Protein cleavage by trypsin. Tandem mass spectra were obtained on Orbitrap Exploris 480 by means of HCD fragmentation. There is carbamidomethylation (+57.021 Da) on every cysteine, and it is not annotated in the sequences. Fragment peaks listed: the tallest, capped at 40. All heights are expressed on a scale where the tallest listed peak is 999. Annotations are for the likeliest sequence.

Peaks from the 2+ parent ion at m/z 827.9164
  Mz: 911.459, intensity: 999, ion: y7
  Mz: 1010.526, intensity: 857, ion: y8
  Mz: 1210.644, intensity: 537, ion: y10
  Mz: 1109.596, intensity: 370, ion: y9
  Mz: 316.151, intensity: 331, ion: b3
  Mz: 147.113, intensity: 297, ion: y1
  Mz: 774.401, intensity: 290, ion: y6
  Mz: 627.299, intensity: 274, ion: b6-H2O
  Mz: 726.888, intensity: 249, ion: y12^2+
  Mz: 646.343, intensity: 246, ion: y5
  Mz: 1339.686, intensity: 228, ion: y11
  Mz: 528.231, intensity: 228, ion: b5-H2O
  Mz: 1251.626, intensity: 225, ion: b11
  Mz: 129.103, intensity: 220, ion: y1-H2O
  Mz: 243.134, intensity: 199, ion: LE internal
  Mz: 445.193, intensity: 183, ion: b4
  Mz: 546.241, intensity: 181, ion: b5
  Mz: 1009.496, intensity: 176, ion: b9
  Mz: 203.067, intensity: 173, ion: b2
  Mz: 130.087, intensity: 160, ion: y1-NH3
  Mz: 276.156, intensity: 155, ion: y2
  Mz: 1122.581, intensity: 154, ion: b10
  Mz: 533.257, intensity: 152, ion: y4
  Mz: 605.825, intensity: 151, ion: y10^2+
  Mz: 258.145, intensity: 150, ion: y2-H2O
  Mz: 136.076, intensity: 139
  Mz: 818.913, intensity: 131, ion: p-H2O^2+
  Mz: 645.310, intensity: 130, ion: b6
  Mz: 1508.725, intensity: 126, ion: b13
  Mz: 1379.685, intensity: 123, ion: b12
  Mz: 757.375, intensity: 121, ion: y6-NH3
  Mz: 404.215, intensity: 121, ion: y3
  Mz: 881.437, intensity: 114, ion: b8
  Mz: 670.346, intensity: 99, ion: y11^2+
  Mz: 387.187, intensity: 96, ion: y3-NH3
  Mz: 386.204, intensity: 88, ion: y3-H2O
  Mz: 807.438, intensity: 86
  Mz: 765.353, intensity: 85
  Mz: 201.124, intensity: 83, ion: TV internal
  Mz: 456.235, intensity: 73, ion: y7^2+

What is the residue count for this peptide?
It has 14 residues.

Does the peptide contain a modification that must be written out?
Negative.

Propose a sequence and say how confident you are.
SDLETVVHQLEQEK
Est. probability: 0.99